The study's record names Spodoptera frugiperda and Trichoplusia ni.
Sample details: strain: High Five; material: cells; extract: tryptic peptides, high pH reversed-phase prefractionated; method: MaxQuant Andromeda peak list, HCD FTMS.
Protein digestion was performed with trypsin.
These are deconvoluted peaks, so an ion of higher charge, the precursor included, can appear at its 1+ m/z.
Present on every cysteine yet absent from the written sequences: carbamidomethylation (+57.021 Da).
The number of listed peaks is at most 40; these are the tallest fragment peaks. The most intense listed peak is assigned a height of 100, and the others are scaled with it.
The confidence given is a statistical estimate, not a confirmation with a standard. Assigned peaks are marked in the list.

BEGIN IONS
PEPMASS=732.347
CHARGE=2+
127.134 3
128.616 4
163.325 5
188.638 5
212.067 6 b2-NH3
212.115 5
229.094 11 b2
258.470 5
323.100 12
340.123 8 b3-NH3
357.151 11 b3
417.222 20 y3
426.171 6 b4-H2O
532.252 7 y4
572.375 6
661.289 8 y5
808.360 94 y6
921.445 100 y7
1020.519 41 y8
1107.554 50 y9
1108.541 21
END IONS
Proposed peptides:
1. NNQSVIFEDNQR (0.99)
Mods: none; Molecular formula: C60H94N20O23; Calculated mass: 1462.6801 Da; Measured neutral mass: 1462.679 Da